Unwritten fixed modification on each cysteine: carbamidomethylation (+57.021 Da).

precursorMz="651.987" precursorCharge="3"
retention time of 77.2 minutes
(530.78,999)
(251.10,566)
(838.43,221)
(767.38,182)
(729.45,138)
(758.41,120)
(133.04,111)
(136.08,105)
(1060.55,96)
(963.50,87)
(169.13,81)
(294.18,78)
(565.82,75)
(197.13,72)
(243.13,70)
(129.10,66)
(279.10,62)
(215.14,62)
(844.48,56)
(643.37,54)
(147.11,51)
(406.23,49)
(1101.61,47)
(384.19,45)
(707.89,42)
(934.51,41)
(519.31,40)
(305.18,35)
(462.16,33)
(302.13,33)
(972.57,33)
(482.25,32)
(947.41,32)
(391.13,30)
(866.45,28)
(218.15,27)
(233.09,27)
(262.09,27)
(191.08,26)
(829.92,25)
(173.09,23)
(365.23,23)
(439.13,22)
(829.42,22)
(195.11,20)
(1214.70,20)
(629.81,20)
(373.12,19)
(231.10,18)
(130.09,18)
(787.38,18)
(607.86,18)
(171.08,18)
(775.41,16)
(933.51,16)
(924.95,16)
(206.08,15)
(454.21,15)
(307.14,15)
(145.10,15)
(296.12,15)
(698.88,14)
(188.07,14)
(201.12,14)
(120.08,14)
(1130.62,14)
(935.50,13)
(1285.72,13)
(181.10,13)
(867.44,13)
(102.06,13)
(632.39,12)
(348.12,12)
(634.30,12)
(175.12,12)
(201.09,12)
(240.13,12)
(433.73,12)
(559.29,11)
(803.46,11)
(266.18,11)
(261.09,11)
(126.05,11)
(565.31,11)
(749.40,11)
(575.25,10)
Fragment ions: 147.11 [y1 +K]; 218.15 [y2 +A]; 305.18 [y3 +S]; 406.23 [y4 +T]; 519.31 [y5 +L]; 632.39 [y6 +L]; 729.45 [y7 +P]; 365.23 [y7^2+]; 844.48 [y8 +D]; 972.57 [y9 +K]; 1101.61 [y10 +E]; 1214.70 [y11 +L]; 1285.72 [y12 +A]; 643.37 [y12^2+]; 707.89 [y13^2+ +E]; 758.41 [y14^2+ +T]; 838.43 [y15^2+ +C]; 559.29 [y15^3+]; 279.10 [b2 +DY]; 439.13 [b3 +C]; 129.10 [y1-18]; 130.09 [y1-17]; 201.12 [y2-17]; 698.88 [y13-18^2+]; 749.40 [y14-18^2+]; 829.42 [y15-18^2+]; 829.92 [y15-17^2+]; 261.09 [b2-18]; 251.10 [a2]; 302.13 [int(TEA)]; 373.12 [int(CTE-18)]; 391.13 [int(CTE)]; 462.16 [int(CTEA)]; 102.06 [imm. E]; 133.04 [imm. C(cam)]; 136.08 [imm. Y]
Candidate peptides:
1) DYCTEALEKDPLLTSAK: 99%
Elemental formula: C84H136N20O31S; Matched intensity: 46%; Bonds covered: 15 of 16; Source protein: glycine--tRNA ligase (AXG93_2852s1130, A0A176WKK4); Location: 180-196; Species: Marchantia polymorpha; Precursor neutral mass: 1952.939 Da; Residues the ladder does not order: D1-Y2

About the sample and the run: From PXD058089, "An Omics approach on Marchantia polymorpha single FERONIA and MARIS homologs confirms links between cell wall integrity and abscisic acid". The sample is from Marchantia polymorpha. Recorded for this sample: run type: fraction series; material: thallus with rhizoids; pooled conditions: Tak-1, Tak-2, Mpfer-1, Mpmri-1; extract: strong cation exchange fractionation; fraction: SCX fraction 5. Protein digestion was performed with trypsin. Instrument: Q Exactive Plus (fragmentation by HCD).